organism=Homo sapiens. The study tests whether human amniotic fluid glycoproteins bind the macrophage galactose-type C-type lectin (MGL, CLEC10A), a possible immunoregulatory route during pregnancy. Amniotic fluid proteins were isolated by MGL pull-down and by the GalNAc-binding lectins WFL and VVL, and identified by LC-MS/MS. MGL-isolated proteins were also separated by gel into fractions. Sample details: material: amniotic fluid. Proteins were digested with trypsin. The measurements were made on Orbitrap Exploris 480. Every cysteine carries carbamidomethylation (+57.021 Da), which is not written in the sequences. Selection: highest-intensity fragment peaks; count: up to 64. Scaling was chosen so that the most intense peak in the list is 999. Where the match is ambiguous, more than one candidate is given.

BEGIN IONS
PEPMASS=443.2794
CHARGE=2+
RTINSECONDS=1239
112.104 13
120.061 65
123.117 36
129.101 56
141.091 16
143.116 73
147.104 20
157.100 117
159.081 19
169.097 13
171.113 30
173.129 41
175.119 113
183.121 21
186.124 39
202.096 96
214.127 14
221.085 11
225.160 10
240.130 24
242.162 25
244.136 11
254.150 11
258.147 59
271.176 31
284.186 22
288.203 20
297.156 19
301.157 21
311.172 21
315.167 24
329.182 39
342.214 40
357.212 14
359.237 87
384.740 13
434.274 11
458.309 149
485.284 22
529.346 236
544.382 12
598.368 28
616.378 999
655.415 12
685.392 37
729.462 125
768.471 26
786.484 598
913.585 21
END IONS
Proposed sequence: VGISAVALR
Estimated confidence: near certain, 99%
Molecular formula: C39H72N12O11
Calculated mass: 884.5444 Da
Backbone bonds with an ion: 8 of 8
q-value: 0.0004
Neutral mass: 884.544 Da
Residues the ladder does not order: none
Explained peaks:
m/z 175.119: y1 +R
m/z 288.203: y2 +L
m/z 359.237: y3 +A
m/z 458.309: y4 +V
m/z 529.346: y5 +A
m/z 616.378: y6 +S
m/z 729.462: y7 +I
m/z 786.484: y8 +G
m/z 157.100: b2 +VG
m/z 357.212: b4 +IS
m/z 271.176: y2-NH3
m/z 342.214: y3-NH3
m/z 598.368: y6-H2O
m/z 768.471: y8-H2O
m/z 384.740: y8-H2O^2
m/z 129.101: a2
m/z 434.274: precursor-H2O^2
m/z 143.116: int GI-CO
m/z 171.113: int GI
m/z 258.147: int GIS
m/z 329.182: int GISA